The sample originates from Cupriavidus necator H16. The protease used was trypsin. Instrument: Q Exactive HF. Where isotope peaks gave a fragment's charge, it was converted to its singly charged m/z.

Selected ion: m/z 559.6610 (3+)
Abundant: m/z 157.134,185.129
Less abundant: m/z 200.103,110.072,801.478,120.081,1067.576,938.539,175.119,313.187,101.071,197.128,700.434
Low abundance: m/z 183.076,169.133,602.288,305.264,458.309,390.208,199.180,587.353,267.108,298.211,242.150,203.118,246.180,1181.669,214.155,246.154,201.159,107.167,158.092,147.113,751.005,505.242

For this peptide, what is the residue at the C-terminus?
The residue is arginine (R).

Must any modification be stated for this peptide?
No modifications to list.

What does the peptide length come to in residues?
Its length is 15 residues.

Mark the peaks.
101.071 imm(Q)
110.072 imm(H)
157.134 a2
158.092 y1-NH3
175.119 y1
185.129 b2
200.103 int. AQ
214.155 int. QL-CO
242.150 int. QL
246.154 y2
267.108 int. EH
298.211 b3
313.187 int. IAQ
458.309 y4
587.353 y5
700.434 y6
801.478 y7
938.539 y8
1067.576 y9

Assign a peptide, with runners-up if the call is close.
ALIAQLEHTIEVLAR
Reliability: 99%

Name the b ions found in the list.
b2 and b3.

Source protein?
DUF883 domain-containing protein (H16_A0157, Q0KFB2), residues 46 to 60.

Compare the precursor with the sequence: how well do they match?
That is an error of -0.6 ppm, since the calculated m/z is 559.6613.